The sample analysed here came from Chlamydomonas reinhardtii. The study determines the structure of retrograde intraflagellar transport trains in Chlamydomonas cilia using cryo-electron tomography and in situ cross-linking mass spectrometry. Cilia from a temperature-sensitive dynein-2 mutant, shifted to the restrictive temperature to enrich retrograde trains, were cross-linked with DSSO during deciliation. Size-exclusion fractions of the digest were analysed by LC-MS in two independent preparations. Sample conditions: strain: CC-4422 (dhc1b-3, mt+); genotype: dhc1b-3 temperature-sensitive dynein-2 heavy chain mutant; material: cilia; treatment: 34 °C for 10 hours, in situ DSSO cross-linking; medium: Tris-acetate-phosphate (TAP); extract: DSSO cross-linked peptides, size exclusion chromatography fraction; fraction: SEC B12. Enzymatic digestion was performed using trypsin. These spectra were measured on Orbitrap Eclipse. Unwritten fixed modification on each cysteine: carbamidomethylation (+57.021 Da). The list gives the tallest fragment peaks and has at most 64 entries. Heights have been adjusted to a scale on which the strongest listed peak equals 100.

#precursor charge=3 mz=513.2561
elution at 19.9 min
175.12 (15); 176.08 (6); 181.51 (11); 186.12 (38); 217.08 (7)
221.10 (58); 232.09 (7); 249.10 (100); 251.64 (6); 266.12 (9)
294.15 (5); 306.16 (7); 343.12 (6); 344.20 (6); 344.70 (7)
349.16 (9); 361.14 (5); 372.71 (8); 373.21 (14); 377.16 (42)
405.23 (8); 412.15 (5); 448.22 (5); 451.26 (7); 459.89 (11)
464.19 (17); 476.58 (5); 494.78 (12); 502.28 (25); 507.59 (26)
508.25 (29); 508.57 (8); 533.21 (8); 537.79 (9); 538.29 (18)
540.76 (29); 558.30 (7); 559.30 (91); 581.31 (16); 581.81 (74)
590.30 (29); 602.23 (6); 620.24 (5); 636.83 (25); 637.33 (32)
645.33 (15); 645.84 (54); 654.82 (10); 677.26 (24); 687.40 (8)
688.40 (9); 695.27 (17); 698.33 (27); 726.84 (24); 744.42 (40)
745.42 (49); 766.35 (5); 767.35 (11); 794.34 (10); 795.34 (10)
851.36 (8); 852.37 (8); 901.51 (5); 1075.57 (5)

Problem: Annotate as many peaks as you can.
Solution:
175.12: y_1 +R
306.16: y_2 +M
405.23: y_3 +V
502.28: y_4 +P
251.64: y_4++
559.30: y_5 +G
687.40: y_6 +K
344.20: y_6++
744.42: y_7 +G
372.71: y_7++
537.79: y_11++
581.31: y_12++ +S
645.33: y_13++ +Q
249.10: b_2 +(-17.03)-QH
377.16: b_3 +Q
464.19: b_4 +S
695.27: b_7 +SSG
794.34: b_8 +V
851.36: b_9 +G
533.21: b_5-H2O
620.24: b_6-H2O
677.26: b_7-H2O
221.10: a_2
349.16: a_3
766.35: a_8
186.12: internal-GK
232.09: internal-SSG
266.12: internal-HQ
795.34: b_8 M+1
852.37: b_9 M+1

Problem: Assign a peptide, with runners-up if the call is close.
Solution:
1. (-17.03)-QHQSSSGVGKGPVMR 99%

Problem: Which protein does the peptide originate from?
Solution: Uncharacterized protein (CHLRE_03g199871v5, A0A2K3DZJ7), residues 626 to 640.

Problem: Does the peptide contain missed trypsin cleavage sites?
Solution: 1: after K10.